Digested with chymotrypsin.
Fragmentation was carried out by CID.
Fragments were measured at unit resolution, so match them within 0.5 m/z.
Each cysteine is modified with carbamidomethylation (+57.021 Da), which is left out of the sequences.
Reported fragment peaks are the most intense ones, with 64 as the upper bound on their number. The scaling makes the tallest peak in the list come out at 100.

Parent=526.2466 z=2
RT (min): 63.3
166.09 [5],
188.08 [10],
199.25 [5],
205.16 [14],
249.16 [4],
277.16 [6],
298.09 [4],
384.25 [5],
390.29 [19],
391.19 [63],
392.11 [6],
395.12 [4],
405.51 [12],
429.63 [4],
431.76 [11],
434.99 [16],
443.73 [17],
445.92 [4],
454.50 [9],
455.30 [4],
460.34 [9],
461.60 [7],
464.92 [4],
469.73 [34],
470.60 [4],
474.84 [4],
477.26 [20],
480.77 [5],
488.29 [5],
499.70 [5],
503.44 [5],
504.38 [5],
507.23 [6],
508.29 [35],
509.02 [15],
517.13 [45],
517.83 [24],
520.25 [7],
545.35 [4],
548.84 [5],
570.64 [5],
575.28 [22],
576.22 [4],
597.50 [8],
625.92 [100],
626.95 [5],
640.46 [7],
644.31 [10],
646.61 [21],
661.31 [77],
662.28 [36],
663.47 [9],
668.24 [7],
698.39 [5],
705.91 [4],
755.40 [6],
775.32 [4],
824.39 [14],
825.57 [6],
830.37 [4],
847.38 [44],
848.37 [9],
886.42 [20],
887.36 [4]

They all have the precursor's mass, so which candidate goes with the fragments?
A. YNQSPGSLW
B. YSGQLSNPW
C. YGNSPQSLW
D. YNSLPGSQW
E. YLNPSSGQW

Result: E, YLNPSSGQW. Matched b and y ions stand at 4 for A, 4 for B, 3 for C, 4 for D and 10 for E.

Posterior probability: 99%
What each peak is:
| m/z | ion |
|---|---|
| 661.31 | y6 |
| 391.19 | b3 |
| 517.13 | prec-H2O 2+ |
| 847.38 | b8 |
| 575.28 | b5 |
| 477.26 | y4 |
| 390.29 | y3 |
| 205.16 | y1 |
| 644.31 | b6-H2O or y6-NH3 |
| 188.08 | y1-NH3 |
| 848.37 | b8 isotope |
| 392.11 | b3 isotope |
| 277.16 | b2 |
| 488.29 | b4 |
| 775.32 | y7 |
| 830.37 | b8-NH3 |
| 576.22 | b5 isotope |
| 249.16 | a2 |